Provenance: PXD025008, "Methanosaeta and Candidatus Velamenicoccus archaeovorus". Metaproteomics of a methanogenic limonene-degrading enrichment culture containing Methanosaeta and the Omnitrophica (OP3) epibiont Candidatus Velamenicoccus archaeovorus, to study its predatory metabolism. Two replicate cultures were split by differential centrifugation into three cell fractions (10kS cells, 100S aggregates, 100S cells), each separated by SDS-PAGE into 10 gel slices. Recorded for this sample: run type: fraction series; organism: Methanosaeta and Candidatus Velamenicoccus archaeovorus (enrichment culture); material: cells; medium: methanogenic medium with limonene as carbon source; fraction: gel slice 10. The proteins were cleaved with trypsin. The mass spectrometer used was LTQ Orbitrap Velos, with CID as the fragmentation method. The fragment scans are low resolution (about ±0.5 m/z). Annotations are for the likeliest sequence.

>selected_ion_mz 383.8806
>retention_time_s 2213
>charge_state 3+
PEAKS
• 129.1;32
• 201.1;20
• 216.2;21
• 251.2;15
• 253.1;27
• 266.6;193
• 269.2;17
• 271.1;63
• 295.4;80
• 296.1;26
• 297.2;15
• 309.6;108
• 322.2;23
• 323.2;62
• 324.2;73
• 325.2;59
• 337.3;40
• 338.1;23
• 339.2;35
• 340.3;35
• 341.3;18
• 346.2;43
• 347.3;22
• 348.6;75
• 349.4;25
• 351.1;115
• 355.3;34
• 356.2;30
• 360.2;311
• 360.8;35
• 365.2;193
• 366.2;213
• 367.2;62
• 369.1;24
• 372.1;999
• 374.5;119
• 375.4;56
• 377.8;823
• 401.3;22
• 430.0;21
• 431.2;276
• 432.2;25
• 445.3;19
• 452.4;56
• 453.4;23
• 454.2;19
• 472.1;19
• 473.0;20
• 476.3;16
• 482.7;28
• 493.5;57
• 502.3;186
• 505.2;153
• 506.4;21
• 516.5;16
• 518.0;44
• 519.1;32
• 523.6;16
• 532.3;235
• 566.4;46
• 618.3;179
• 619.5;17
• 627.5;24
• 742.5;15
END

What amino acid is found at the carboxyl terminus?
Lysine, K.

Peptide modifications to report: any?
No modifications to list.

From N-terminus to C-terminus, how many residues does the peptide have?
Length: 11 residues.

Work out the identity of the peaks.
m/z 431.2: y4
m/z 532.3: y5
m/z 266.6: y5++
m/z 323.2: y6++
m/z 482.7: y9++
m/z 505.2: b5
m/z 253.1: b5++
m/z 618.3: b6
m/z 309.6: b6++
m/z 360.2: b7++
m/z 129.1: y1-H2O
m/z 502.3: b10++ or y10-H2O++
m/z 377.8: precursor-H2O+++
m/z 432.2: y4 13C
m/z 619.5: b6 13C

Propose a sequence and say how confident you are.
KGGFDLTGLNK
Probability correct: 0.99

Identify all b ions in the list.
b5, b6 and b7.

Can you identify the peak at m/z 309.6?
The peak at m/z 309.6 is the ion b6++, which here means the first 6 residues (KGGFDL), charge 2+.

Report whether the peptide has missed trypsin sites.
It contains 1, located after K1.